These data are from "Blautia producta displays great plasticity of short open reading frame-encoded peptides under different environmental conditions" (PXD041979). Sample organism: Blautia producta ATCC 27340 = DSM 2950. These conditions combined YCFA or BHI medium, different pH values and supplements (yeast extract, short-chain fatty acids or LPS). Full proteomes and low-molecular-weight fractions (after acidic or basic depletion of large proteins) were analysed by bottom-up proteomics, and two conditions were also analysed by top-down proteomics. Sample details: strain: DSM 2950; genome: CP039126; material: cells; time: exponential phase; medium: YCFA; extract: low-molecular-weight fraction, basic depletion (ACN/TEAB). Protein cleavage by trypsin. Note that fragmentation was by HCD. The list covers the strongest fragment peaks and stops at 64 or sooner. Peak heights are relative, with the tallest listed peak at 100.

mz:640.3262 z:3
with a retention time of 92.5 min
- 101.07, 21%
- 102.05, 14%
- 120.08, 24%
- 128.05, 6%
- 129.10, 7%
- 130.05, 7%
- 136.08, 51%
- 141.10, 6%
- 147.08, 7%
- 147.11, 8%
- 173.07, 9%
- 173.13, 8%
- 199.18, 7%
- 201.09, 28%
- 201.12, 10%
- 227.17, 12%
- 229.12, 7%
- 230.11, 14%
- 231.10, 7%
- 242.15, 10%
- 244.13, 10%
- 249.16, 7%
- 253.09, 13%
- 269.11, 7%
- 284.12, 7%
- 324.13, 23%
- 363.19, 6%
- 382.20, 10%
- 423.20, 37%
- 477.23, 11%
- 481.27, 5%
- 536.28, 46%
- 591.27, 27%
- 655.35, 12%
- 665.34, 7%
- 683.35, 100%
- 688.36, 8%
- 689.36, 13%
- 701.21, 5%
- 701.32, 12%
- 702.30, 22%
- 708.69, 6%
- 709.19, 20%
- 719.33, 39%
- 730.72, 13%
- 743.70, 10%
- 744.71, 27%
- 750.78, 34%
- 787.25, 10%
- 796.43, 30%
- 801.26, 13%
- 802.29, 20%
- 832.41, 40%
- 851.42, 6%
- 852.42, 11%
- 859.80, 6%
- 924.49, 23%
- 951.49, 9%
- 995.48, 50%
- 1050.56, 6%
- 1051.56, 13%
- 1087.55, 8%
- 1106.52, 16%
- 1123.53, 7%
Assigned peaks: 101.07: imm. Q, 102.05: imm. E, 120.08: imm. F, 129.10: y1-H2O, 136.08: imm. Y, 147.11: y1, 230.11: y4-H2O++, 242.15: int IQ, 253.09: b2, 324.13: b3, 363.19: y3, 423.20: b4, 477.23: y4, 536.28: b5, 591.27: y5, 655.35: a6, 665.34: b6-H2O, 683.35: b6, 701.32: y6-H2O, 702.30: y6-NH3, 719.33: y6, 796.43: b7, 832.41: y7, 924.49: b8, 995.48: y8, 1087.55: b9, 1106.52: y9-NH3, 1123.53: y9
ID: DHAVLFIQYLQNNSEK
Conf.: 0.99
Mods: none | Calculated monoisotopic mass: 1917.9585 Da | Mass error: -0.9 ppm | Share of listed intensity explained: 64% | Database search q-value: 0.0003 | From protein: Ferritin (GXM18_18780, A0ABX6JB43) | Position in protein: 52-67 | Taxon: Blautia producta | Observed mass: 1917.957 Da | Order not shown by the fragments: D1-H2, S14-E15